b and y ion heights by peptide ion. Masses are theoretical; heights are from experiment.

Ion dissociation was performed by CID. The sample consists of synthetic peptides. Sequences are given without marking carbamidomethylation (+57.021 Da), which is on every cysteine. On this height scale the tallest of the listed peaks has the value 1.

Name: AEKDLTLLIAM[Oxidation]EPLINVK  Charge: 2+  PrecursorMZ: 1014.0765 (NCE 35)
[1030.5602]=1.00 y9
[997.5928]=0.83 b9
[1143.6442]=0.77 y10
[884.5088]=0.58 b8
[1256.7283]=0.55 y11
[959.5230]=0.43 y8
[683.4450]=0.40 y6
[1068.6299]=0.32 b10
[1667.9288]=0.32 b15
[1344.7079]=0.30 b12
[771.4247]=0.28 b7
[1369.8124]=0.22 y12
[914.0366]=0.20 y16++
[1470.8600]=0.20 y13
[812.4876]=0.19 y7
[941.0237]=0.18 b17++
[1215.6653]=0.16 b11
[360.2242]=0.14 y3
[557.2930]=0.11 b5
[658.3406]=0.10 b6
[1554.8447]=0.08 b14
[1583.9441]=0.06 y14
[444.2089]=0.05 b4
[473.3082]=0.05 y4
[1698.9711]=0.05 y15
[891.4895]=0.04 b16++
[978.5579]=0.04 y17++
[1781.9718]=0.04 b16
[685.4098]=0.03 y12++
[735.9337]=0.03 y13++
[849.9891]=0.03 y15++
[572.3257]=0.02 y10++
[721.3840]=0.02 b13++
[777.9260]=0.02 b14++
[834.4681]=0.02 b15++
[1441.7607]=0.02 b13
[1881.0402]=0.02 b17
[586.3923]=0.01 y5

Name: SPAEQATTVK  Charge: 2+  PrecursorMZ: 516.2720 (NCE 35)
[472.7560]=1.00 y9++
[647.3723]=0.57 y6
[776.4149]=0.51 y7
[847.4520]=0.50 y8
[256.1292]=0.31 b3
[448.2766]=0.29 y4
[385.1718]=0.28 b4
[347.2289]=0.19 y3
[185.0921]=0.17 b2
[424.2296]=0.14 y8++
[584.2675]=0.12 b6
[246.1812]=0.07 y2
[685.3151]=0.06 b7
[885.4312]=0.06 b9
[324.1898]=0.03 y6++
[786.3629]=0.03 b8
[147.1128]=0.01 y1

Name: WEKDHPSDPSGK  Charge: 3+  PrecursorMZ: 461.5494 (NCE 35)
[388.2191]=1.00 y4
[344.1690]=0.76 y7++
[498.2145]=0.76 b8++
[696.3100]=0.25 b5
[590.2780]=0.12 y6
[534.2595]=0.10 y10++
[687.3308]=0.10 y7
[440.7010]=0.09 b7++
[598.7808]=0.07 y11++
[316.1292]=0.05 b2
[348.6586]=0.05 b5++
[412.6985]=0.05 y8++
[618.7676]=0.05 b11++
[559.2511]=0.04 b4
[470.2120]=0.03 y9++
[503.2460]=0.03 y5
[204.1343]=0.02 y2
[397.1850]=0.02 b6++
[444.2242]=0.02 b3

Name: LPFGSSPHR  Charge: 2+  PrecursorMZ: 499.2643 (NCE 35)
[442.7223]=1.00 y8++
[787.3846]=0.26 y7
[640.3162]=0.21 y6
[394.1959]=0.18 y7++
[175.1190]=0.08 y1
[409.2306]=0.08 y3
[211.1441]=0.07 b2
[583.2947]=0.07 y5
[358.2125]=0.05 b3
[823.4097]=0.05 b8
[415.2340]=0.03 b4
[312.1779]=0.02 y2
[884.4373]=0.02 y8
[589.2980]=0.01 b6

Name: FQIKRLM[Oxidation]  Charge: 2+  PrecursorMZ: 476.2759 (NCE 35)
[676.4174]=1.00 y5
[276.1343]=0.63 b2
[563.3334]=0.47 y4
[393.7529]=0.37 b6++
[435.2384]=0.24 y3
[259.1603]=0.19 b4++
[402.7416]=0.19 y6++
[338.7124]=0.08 y5++
[389.2183]=0.08 b3
[673.4144]=0.07 b5
[166.0532]=0.05 y1
[279.1373]=0.05 y2
[786.4985]=0.05 b6
[804.4760]=0.03 y6

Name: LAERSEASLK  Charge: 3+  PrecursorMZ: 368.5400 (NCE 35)
[460.2458]=1.00 y8++
[495.7644]=0.92 y9++
[185.1284]=0.10 b2
[395.7245]=0.04 y7++
[418.2660]=0.03 y4
[343.6770]=0.02 b6++
[347.2289]=0.02 y3

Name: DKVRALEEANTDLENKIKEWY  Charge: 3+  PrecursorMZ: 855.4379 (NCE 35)
[1099.0765]=1.00 b19++
[970.5078]=0.90 b17++
[1034.5553]=0.87 b18++
[812.4625]=0.43 b7
[625.2980]=0.33 y4
[671.8335]=0.32 b12++
[792.8969]=0.29 b14++
[941.5051]=0.29 b8
[980.5200]=0.29 y7
[611.8270]=0.26 y9++
[1012.5422]=0.26 b9
[913.9658]=0.25 b16++
[1342.6598]=0.25 b12
[728.3755]=0.22 b13++
[738.3821]=0.22 y5
[1109.5626]=0.19 y8
[1126.5851]=0.19 b10
[719.8643]=0.17 y11++
[368.1605]=0.15 y2
[683.4199]=0.12 b6
[776.8857]=0.12 y12++
[490.7636]=0.10 y7++
[506.7747]=0.10 b9++
[614.3200]=0.10 b11++
[1222.6466]=0.10 y9
[1033.5074]=0.08 y17++
[1111.5580]=0.08 y18++
[1337.6736]=0.08 y10
[499.2987]=0.07 b4
[555.2849]=0.07 y8++
[563.7962]=0.07 b10++
[669.3405]=0.07 y10++
[866.4771]=0.07 y6
[1227.6328]=0.07 b11
[1584.7864]=0.07 b14
[497.2031]=0.06 y3
[570.3358]=0.06 b5
[1192.1162]=0.06 b20++
[1455.7438]=0.06 b13
[471.2562]=0.04 b8++
[876.9256]=0.04 y14++
[406.7349]=0.03 b7++
[433.7422]=0.03 y6++
[997.9889]=0.03 y16++
[1161.0923]=0.03 y19++
[1225.1398]=0.03 y20++
[1438.7213]=0.03 y11
[343.1976]=0.01 b3

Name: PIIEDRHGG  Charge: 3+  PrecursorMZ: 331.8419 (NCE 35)
[392.1908]=1.00 y7++
[448.7329]=0.76 y8++
[271.1275]=0.56 y5++
[213.6140]=0.16 y4++
[431.2325]=0.13 b7++
[211.1441]=0.12 b2
[453.2708]=0.12 b4
[133.0608]=0.07 y2
[541.2477]=0.07 y5
[670.2903]=0.07 y6
[335.6488]=0.04 y6++
[568.2977]=0.04 b5
[426.2208]=0.03 y4
[270.1197]=0.02 y3
[324.2282]=0.02 b3
[362.7030]=0.01 b6++
[459.7432]=0.01 b8++